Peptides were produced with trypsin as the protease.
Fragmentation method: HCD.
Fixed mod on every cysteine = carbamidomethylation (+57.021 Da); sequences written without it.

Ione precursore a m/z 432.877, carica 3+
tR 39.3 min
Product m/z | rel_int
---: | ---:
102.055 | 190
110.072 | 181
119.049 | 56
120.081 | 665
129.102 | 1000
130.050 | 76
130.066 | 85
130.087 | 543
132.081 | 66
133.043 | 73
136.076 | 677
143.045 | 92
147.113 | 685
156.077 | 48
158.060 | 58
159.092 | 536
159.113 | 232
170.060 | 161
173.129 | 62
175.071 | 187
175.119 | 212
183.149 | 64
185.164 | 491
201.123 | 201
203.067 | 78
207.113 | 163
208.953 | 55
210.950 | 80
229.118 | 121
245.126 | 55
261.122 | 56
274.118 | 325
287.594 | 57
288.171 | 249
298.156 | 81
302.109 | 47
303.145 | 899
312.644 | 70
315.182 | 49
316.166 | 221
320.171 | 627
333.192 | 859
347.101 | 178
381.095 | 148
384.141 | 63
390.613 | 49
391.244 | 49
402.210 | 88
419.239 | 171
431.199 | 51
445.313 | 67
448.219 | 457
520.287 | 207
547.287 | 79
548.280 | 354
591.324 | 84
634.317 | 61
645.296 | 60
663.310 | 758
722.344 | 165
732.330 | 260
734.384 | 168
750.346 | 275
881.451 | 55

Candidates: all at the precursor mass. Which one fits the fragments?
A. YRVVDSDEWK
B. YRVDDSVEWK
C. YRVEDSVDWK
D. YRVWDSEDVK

Chosen: C (YRVEDSVDWK).

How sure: firm, 99%
Fragment annotation:
102.055 → Imm-E
129.102 → y1-18
130.087 → y1-17
136.076 → Imm-Y
147.113 → y1
159.092 → Imm-W
175.071 → int DS-28
201.123 → int VE-28
203.067 → int DS
229.118 → int VE
303.145 → b2-17
315.182 → y2-18
316.166 → y2-17
320.171 → b2
333.192 → y2
391.244 → a3
402.210 → b3-17
419.239 → b3
448.219 → y3
520.287 → a4
547.287 → y4
548.280 → b4
634.317 → y5
645.296 → b5-18
663.310 → b5
722.344 → a6
732.330 → b6-18
750.346 → b6